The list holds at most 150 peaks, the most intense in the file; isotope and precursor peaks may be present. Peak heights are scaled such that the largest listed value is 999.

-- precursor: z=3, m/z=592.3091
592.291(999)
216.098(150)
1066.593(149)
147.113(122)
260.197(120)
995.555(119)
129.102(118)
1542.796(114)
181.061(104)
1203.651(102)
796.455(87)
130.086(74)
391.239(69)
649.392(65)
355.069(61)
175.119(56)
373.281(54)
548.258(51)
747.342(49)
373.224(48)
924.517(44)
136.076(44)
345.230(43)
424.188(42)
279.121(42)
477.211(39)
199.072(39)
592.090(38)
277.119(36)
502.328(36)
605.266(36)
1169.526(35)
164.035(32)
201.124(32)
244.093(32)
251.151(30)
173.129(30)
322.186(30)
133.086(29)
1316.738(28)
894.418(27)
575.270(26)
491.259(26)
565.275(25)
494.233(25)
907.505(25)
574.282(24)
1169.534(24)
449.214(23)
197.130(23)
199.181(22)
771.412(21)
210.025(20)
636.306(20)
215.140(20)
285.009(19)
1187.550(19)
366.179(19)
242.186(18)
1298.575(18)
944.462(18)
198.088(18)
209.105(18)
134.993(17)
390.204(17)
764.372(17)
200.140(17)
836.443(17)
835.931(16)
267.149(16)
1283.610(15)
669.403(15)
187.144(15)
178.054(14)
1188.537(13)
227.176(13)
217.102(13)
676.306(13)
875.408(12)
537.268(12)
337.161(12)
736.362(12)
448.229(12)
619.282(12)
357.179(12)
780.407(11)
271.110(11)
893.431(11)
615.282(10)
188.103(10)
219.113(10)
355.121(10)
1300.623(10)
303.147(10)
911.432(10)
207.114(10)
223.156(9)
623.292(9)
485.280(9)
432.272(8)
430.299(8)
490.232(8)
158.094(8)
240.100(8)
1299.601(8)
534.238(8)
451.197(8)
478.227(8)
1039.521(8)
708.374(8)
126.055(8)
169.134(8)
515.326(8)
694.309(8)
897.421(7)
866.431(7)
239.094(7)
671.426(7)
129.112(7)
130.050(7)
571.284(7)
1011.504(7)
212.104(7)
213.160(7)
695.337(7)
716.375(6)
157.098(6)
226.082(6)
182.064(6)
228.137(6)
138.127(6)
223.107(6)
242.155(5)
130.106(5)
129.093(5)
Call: SQQDLHAAQFFEILK
Confidence in the match: very high
Not ruled out: n/a
Modified residues: none; Molecular formula: C81H123N21O24; Calculated monoisotopic mass: 1773.9050 Da; Mass error: +0.3 ppm; Matched intensity: 40%; Bond coverage: 12 of 14; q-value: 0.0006; Protein's organism: Saccharomyces cerevisiae; Neutral mass: 1773.905 Da; Specificity: one end was not made by the enzyme; Residues whose order the peaks leave open: S1-Q2, Q3-D4
Fragment ions: 129.102 -> y1-H2O, 130.086 -> y1-NH3, 147.113 -> y1, 187.144 -> y3(2+), 188.103 -> a2, 198.088 -> b2-H2O, 199.072 -> b2-NH3, 199.181 -> internal IL-CO, 209.105 -> internal HA, 216.098 -> b2, 217.102 -> b2+i, 223.156 -> internal LH-CO, 227.176 -> internal IL, 242.186 -> y2-H2O, 244.093 -> internal QD, 251.151 -> internal LH, 260.197 -> y2, 277.119 -> internal FE, 322.186 -> internal LHA, 357.179 -> internal QDL, 366.179 -> internal DLH, 373.281 -> y3, 390.204 -> internal FEI, 424.188 -> internal FFE, 490.232 -> b9(2+), 494.233 -> internal QDLH, 502.328 -> y4, 537.268 -> internal FFEI, 649.392 -> y5, 771.412 -> y13-H2O(2+), 780.407 -> y13(2+), 796.455 -> y6, 835.931 -> y14-NH3(2+), 924.517 -> y7, 995.555 -> y8, 1066.593 -> y9, 1203.651 -> y10, 1316.738 -> y11, 1542.796 -> y13-NH3

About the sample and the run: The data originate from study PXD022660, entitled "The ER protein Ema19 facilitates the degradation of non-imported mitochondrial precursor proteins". The study covers Chlamydomonas reinhardtii and Saccharomyces cerevisiae. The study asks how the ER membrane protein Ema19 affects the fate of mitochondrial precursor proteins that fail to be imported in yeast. Sample details: material: cell lysate; medium: full medium with 2% glucose; extract: GFP-Trap co-immunoprecipitation, on-bead tryptic digest. Cleaved with trypsin. The instrument was Q Exactive HF. Fragments with a clear isotope pattern were recalculated as singly charged ions.